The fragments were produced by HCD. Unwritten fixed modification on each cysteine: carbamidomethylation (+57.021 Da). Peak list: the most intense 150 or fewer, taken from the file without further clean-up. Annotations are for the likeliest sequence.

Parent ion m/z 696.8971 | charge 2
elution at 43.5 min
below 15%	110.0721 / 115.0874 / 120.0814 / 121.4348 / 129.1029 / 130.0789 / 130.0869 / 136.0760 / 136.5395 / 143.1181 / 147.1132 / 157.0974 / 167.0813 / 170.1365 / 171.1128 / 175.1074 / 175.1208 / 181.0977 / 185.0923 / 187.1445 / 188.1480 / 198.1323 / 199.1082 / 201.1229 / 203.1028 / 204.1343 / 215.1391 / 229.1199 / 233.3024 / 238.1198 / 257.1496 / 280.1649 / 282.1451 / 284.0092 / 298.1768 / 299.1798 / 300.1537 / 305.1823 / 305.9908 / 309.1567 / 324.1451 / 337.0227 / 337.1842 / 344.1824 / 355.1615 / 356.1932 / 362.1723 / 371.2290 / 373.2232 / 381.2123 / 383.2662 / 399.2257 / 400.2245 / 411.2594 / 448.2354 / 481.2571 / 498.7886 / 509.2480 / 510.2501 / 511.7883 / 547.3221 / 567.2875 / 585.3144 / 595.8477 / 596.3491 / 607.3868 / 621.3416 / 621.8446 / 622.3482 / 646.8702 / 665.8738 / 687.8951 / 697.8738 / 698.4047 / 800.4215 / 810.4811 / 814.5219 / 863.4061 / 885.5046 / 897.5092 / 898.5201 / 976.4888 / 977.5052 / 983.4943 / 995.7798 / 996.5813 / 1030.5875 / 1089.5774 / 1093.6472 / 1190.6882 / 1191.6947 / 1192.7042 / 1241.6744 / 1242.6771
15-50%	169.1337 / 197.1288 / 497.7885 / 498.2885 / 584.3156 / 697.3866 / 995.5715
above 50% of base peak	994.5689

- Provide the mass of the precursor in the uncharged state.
  By the relation M = (m/z − 1.00728) × 2, M is 1391.780 Da.

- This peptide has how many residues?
  It contains 13 residues.

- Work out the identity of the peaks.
  169.1337,internal PV-CO
170.1365,internal PV-CO 13C
171.1128,internal TP-CO
175.1074,a2
175.1208,y1
181.0977,internal TP-H2O
185.0923,b2-H2O
197.1288,internal PV
198.1323,internal PV 13C
199.1082,internal TP
201.1229,internal SL
203.1028,b2
280.1649,internal TPV-H2O
282.1451,b3-H2O
298.1768,internal TPV
299.1798,internal TPV 13C
300.1537,b3
309.1567,internal PNP
356.1932,y3-NH3
371.2290,a4
373.2232,y3
381.2123,b4-H2O
399.2257,b4
411.2594,internal PSLL
497.7885,y9 2+
498.2885,y9 2+ 13C
498.7886,y9 2+ 13C2
547.3221,y10 2+
567.2875,y5-NH3
584.3156,y5
585.3144,y5 13C
595.8477,y11 2+
596.3491,y11 2+ 13C
687.8951,precursor-H2O 2+
810.4811,y7
897.5092,y8
898.5201,y8 13C
994.5689,y9
995.5715,y9 13C
996.5813,y9 13C2
1093.6472,y10
1190.6882,y11
1191.6947,y11 13C
1192.7042,y11 13C2

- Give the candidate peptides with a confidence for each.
  TTPVPSLLPNPTR [high]

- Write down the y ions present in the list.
  y1, y3, y5, y7, y8, y9, y10 and y11.

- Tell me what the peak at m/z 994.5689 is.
  The m/z 994.5689 peak is y9, meaning the last 9 residues (PSLLPNPTR), charge 1+.

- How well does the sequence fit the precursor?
  We calculate m/z 696.8959, so the error is +1.7 ppm.

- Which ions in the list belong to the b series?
  b2, b3 and b4.